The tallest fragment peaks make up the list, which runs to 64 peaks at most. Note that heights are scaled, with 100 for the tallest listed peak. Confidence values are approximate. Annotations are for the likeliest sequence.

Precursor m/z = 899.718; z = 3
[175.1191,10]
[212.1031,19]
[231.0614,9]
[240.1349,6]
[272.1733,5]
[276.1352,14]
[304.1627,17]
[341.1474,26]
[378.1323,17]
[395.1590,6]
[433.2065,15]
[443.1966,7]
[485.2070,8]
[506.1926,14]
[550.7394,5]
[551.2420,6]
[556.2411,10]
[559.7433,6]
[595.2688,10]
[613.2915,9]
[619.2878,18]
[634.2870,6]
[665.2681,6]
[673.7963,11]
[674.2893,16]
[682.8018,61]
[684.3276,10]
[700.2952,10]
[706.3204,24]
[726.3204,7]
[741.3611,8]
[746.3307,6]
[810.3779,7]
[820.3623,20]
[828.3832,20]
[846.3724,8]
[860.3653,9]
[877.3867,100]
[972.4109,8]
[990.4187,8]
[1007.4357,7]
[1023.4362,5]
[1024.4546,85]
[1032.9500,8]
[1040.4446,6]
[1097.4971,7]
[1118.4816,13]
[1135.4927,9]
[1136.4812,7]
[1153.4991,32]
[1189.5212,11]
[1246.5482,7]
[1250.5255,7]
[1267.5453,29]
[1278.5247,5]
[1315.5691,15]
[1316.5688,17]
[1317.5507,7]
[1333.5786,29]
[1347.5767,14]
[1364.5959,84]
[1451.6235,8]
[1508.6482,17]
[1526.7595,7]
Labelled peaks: y1 = 175.1191; y2 = 304.1627; y3 = 433.2065; y4 = 619.2878; y5 = 706.3204; y6 = 820.3623; y7 = 877.3867; y8 = 1024.4546; y9 = 1153.4991; y10 = 1267.5453; y11 = 1364.5959; y11 2+ = 682.8018; y12 = 1451.6235; y12 2+ = 726.3204; y13 = 1508.6482; b2 = 231.0614; b3 = 378.1323; b4 = 506.1926; b5 = 634.2870; b7 = 846.3724; b9 = 990.4187; b10 = 1118.4816; b10 2+ = 559.7433; b11 = 1189.5212; b11 2+ = 595.2688; b12 = 1246.5482; b13 = 1333.5786; y7-NH3 = 860.3653; y8-NH3 = 1007.4357; y9-H2O = 1135.4927; y9-NH3 = 1136.4812; y10-NH3 = 1250.5255; y11-NH3 = 1347.5767; y11-H2O 2+ = 673.7963; y11-NH3 2+ = 674.2893; y19-H2O 2+ = 1023.4362; b8-H2O 2+ = 443.1966; b9-H2O = 972.4109; b10-H2O 2+ = 550.7394; b13-H2O = 1315.5691; int PN = 212.1031; int FQ = 276.1352; int PNE = 341.1474; int PDGSQA = 556.2411; b10-H2O 2+ isotope = 551.2420; b13-H2O isotope = 1316.5688
First choice: DDFQKPDGSQAGSPNEFGNSWEER
Estimated probability: 99%
Explained intensity: 86%
Bond coverage: 20 of 23
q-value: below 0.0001
Neutral mass: 2696.132 Da
Stretches of unproven order: P6-D7, G8-S9

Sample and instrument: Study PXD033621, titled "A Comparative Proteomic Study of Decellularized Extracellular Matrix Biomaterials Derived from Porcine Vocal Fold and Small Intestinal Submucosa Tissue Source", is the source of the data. Species of origin: Sus scrofa. Experimental condition: material: vocal fold; treatment: decellularized. Peptides were generated by digestion with trypsin. The instrument in this experiment was Orbitrap Fusion.